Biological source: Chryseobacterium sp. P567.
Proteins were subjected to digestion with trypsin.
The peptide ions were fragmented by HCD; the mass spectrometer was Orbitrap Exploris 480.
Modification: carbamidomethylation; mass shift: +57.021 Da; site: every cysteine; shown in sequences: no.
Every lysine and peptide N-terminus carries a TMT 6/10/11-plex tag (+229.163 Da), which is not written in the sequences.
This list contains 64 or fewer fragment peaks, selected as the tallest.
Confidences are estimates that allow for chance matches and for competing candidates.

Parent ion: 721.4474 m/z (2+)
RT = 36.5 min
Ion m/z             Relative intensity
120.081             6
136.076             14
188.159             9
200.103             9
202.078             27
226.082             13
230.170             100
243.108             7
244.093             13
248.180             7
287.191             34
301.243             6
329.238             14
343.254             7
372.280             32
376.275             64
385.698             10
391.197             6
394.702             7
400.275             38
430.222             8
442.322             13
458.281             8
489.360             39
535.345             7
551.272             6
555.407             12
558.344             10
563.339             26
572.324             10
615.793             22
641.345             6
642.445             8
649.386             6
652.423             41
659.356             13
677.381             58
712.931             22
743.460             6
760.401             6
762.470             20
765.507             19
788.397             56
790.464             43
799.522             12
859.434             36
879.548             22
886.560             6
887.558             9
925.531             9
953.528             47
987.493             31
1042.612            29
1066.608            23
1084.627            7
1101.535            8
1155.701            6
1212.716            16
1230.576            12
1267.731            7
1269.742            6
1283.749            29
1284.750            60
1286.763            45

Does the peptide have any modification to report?
No, nothing to report.

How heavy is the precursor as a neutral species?
Taking the proton mass 1.00728 off the m/z and then multiplying by 2 gives 1440.880 Da.

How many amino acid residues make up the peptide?
8 residues.

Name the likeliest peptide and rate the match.
1) GIYNLYLK (confidence 99%)

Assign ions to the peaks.
136.08 [imm. Y]; 230.17 [whole tag]; 287.19 [b1]; 372.28 [a2]; 376.28 [y1]; 391.20 [internal IYN]; 400.28 [b2]; 489.36 [y2]; 535.35 [a3]; 563.34 [b3]; 649.39 [a4]; 652.42 [y3]; 677.38 [b4]; 712.93 [precursor-NH3++]; 762.47 [a5]; 765.51 [y4]; 790.46 [b5]; 879.55 [y5]; 925.53 [a6]; 953.53 [b6]; 1042.61 [y6]; 1066.61 [b7]; 1155.70 [y7]

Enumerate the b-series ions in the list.
b1, b2, b3, b4, b5, b6 and b7.